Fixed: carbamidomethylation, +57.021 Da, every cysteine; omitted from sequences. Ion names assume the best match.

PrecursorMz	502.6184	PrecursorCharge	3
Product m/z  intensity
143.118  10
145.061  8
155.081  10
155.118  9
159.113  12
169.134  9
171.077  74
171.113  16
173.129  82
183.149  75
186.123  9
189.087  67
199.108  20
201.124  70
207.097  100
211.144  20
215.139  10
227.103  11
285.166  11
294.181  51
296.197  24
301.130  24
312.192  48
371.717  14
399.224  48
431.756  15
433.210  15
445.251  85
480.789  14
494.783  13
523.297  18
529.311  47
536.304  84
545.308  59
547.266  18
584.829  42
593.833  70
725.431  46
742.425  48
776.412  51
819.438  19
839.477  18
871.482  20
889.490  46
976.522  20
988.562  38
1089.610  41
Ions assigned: 171.113 -> internal-TP-CO, 173.129 -> a2, 183.149 -> internal-PL-CO, 189.087 -> y2-H2O, 199.108 -> internal-TP, 201.124 -> b2, 207.097 -> y2, 211.144 -> internal-PL, 215.139 -> internal-LT, 294.181 -> b5-H2O^2, 296.197 -> b3-H2O, 301.130 -> internal-YH, 312.192 -> internal-TPL, 371.717 -> b6^2, 399.224 -> y4-H2O, 445.251 -> b7^2, 494.783 -> b8^2, 536.304 -> b9-H2O^2, 545.308 -> b9^2, 547.266 -> internal-YHFV, 584.829 -> b10-H2O^2, 593.833 -> b10^2, 742.425 -> b6, 871.482 -> b7-H2O, 889.490 -> b7, 988.562 -> b8, 1089.610 -> b9
ID: LSLKYHFVTPLTS [99%]
Mass error: +2.9 ppm
Intensity explained: 74%
Bonds covered: 7 of 12
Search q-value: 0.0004
Protein match: Inter-alpha-trypsin inhibitor heavy chain H3 (Itih3, Q61704)
Protein's organism: Mus musculus
Observed mass: 1504.833 Da

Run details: MHC-II (I-Ab) complexes were immunoprecipitated with Y-3P antibody, acid-eluted and cleaned by SCX and C18 solid-phase extraction. Bacterial pellets were lysed in SDC and digested with Lys-C/trypsin. Nano-LC C18 reversed phase with positive-mode HCD DDA on a Q Exactive. The peptides were measured without protease digestion. Spectra were acquired on Q Exactive.